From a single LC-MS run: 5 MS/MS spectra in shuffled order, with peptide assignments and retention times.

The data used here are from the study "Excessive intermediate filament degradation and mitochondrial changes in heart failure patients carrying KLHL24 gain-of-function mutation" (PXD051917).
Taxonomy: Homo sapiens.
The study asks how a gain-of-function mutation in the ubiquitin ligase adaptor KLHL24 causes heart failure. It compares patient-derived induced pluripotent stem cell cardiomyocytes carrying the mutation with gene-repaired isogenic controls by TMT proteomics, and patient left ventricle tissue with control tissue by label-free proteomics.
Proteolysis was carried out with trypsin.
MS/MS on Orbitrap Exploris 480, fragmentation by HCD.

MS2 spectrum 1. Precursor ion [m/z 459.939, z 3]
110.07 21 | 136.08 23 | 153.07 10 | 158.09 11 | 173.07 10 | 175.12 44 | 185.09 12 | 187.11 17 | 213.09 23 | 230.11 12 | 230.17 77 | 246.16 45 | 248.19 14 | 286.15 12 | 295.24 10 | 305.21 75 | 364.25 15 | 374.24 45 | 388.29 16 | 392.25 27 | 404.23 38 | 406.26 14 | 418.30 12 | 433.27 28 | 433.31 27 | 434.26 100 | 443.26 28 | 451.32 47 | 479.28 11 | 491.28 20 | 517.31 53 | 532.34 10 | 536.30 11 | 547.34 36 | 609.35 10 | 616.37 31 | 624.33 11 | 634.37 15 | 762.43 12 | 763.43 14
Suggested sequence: [TMTpro]-ELSQVLTQR
Est. probability: 0.99
Fragment annotation: 434.26 (b1), 305.21 (cleaved tag), 517.31 (y4), 175.12 (y1), 404.23 (y3), 547.34 (b2), 634.37 (b3), 406.26 (a1), 762.43 (b4), 286.15 (y2-NH3), 158.09 (y1-NH3)
RT: 85.8 min

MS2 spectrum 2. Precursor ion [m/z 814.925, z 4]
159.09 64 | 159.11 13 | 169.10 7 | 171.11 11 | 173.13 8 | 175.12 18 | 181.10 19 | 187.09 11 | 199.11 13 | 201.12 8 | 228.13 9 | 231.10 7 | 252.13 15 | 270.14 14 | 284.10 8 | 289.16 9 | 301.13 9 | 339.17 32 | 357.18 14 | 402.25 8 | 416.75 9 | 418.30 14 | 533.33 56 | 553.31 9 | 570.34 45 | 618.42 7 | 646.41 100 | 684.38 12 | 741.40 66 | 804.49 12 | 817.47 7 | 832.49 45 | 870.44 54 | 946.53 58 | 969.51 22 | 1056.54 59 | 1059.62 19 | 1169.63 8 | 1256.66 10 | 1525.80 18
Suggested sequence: [TMTpro]-LDLWNLNNDTEVPTASISVEGNPALNR
Est. probability: 0.99
Fragment annotation: 646.41 (b3), 741.40 (y7), 159.09 (W immonium), 1056.54 (y10), 946.53 (b5), 533.33 (b2), 870.44 (y8), 832.49 (b4), 570.34 (y5), 969.51 (y9), 1059.62 (b6), 181.10 (internal-PT-H2O), 1525.80 (y15), 175.12 (y1), 252.13 (internal-PTA-H2O), 270.14 (internal-PTA), 418.30 (b1), 357.18 (internal-PTAS), 199.11 (internal-PT), 804.49 (a4), 684.38 (y6), 171.11 (internal-PT-CO), 1256.66 (y12), 289.16 (y2), 228.13 (internal-NL), 553.31 (y5-NH3), 301.13 (internal-WN), 201.12 (internal-SI), 173.13 (internal-SI-CO), 1169.63 (y11), 402.25 (y3), 231.10 (internal-TE), 169.10 (internal-PA), 618.42 (a3)
RT: 126.2 min

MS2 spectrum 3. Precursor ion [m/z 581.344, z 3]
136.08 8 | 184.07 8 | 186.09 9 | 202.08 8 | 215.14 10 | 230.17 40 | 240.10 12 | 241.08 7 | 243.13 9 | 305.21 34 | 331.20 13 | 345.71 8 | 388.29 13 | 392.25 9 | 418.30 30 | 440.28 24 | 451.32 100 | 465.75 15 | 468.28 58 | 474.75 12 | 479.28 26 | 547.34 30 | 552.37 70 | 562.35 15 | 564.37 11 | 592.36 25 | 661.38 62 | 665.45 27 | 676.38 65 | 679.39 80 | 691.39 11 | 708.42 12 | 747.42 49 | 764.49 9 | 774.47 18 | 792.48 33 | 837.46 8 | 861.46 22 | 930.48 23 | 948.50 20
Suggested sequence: [TMTpro]-SSISILEQEK[TMTpro]
Est. probability: 0.99
Fragment annotation: 451.32 (y1), 679.39 (b4), 661.38 (b4-H2O), 305.21 (cleaved tag), 792.48 (b5), 479.28 (b2), 592.36 (b3), 774.47 (b5-H2O), 562.35 (y2-H2O), 708.42 (y3), 691.39 (y3-NH3), 564.37 (a3), 392.25 (b1), 764.49 (a5), 345.71 (y3-H2O²⁺), 837.46 (y4)
Another precursor seems to contribute: [TMTpro]-LEEANSMLTK[TMTpro] (3+, m/z 582.00): 547.34 (b2), 552.37 (y2), 665.45 (y3), 676.38 (b3), 747.42 (b4), 861.46 (b5), 948.50 (b6)
RT: 93.2 min

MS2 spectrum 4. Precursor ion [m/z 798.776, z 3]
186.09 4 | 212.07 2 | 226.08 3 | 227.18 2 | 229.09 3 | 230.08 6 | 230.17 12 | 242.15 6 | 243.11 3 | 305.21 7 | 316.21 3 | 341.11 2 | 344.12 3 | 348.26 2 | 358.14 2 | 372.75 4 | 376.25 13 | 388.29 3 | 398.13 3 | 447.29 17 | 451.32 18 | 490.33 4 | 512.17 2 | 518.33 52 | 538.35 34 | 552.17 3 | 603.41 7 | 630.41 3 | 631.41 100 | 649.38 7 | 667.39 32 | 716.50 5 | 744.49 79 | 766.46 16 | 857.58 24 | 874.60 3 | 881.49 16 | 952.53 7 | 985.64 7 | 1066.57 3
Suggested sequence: [TMTpro]-AAALLLQNDNNADVESK[TMTpro]
Est. probability: 0.99
Fragment annotation: 631.41 (b4), 744.49 (b5), 518.33 (b3), 538.35 (y2), 667.39 (y3), 857.58 (b6), 451.32 (y1), 447.29 (b2), 881.49 (y5), 766.46 (y4), 376.25 (b1), 649.38 (y3-H2O), 305.21 (cleaved tag), 952.53 (y6), 985.64 (b7), 603.41 (a4), 242.15 (internal-LQ), 230.08 (internal-ND), 716.50 (a5), 186.09 (internal-NA), 490.33 (a3), 229.09 (internal-NN), 344.12 (internal-NDN), 243.11 (internal-QN), 1066.57 (y7), 358.14 (internal-QND), 227.18 (internal-LL), 348.26 (a1)
RT: 99.1 min

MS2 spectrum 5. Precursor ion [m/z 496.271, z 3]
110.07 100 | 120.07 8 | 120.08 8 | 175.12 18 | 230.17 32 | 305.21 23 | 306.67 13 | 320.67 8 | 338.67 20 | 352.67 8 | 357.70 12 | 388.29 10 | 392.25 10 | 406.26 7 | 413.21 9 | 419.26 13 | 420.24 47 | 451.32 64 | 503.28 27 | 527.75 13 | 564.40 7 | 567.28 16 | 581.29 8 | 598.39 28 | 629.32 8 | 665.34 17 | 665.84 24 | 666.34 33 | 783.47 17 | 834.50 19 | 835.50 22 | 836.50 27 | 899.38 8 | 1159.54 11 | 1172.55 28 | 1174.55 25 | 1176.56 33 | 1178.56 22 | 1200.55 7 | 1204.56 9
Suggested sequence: [TMTpro]-DM[Oxidation]HGQFK[TMTpro]
Est. probability: 0.99
Fragment annotation: 110.07 (H immonium), 451.32 (y1), 420.24 (b1), 598.39 (y2), 503.28 (b2-CH4SO), 305.21 (cleaved tag), 783.47 (y4), 567.28 (b2), 392.25 (a1), 352.67 (b3²⁺), 120.08 (F immonium)
RT: 63.9 min